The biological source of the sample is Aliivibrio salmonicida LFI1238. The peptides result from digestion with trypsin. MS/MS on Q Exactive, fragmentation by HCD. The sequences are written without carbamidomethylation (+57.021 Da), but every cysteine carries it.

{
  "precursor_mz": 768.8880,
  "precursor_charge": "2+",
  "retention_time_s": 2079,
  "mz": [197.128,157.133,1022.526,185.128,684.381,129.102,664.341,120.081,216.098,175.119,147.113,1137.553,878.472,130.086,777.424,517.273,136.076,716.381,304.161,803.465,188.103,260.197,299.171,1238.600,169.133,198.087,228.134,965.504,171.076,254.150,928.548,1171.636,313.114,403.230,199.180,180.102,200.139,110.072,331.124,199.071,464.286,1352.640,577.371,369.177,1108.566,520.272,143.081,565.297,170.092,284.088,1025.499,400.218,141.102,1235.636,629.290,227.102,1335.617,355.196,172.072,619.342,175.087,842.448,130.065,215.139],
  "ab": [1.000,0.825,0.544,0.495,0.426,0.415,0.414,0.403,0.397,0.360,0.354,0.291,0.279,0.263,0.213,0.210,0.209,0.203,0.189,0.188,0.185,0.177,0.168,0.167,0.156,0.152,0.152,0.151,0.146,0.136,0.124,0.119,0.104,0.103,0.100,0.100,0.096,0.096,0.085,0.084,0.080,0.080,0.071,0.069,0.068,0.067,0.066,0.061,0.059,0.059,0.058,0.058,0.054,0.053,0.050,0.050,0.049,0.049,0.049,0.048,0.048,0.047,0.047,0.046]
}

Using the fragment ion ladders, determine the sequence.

Given a precursor m/z of 768.8880 and a charge of 2+, the neutral mass equals 1535.761 Da.

y ions: C-terminus first, starting mass water plus a proton (19.018):
y1 175.119: +156.101 = R
y2 304.161: +129.042 = E
y3 403.230: +99.069 = V
y4 517.273: +114.043 = N
y5 664.341: +147.068 = F
y6 777.424: +113.083 = L/I
y7 878.472: +101.048 = T
y8 965.504: +87.032 = S
y9 1022.526: +57.022 = G
y10 1137.553: +115.027 = D
y11 1238.600: +101.047 = T
y12 1352.640: +114.040 = N
Delta mass, final y ion to intact peptide (MH+): 184.13 = possibly A + L/I (order not shown)

From the N-terminus, the b series, with one proton (1.007) as its origin:
b2 185.128: +184.121 = possibly A + L/I (order not shown)
b3 299.171: +114.043 = N
b4 400.218: +101.047 = T

That gives <gap 184.121>NTDGSTLFNVER; these steps do not settle the rest. L stands for leucine or isoleucine, which have the same mass.

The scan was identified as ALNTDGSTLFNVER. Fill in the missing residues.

Gap 184.121 -> AL (184.121)
Total: 1535.758 Da calculated, 1535.761 Da from the precursor.

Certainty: 0.99
Labelled peaks:
ion	m/z
y1	175.12
y2	304.16
y3	403.23
y4	517.27
y5	664.34
y6	777.42
y7	878.47
y8	965.50
y9	1022.53
y10	1137.55
y11	1238.60
y12	1352.64
b2	185.13
b3	299.17
b4	400.22
y12-NH3	1335.62
a2	157.13
internal NT-CO	188.10
internal TL-H2O	197.13
internal NT-H2O	198.09
internal LN-CO	200.14
internal TL	215.14
internal NT	216.10
internal LN	228.13
internal NTD-H2O	313.11
internal NTD	331.12
F immonium	120.08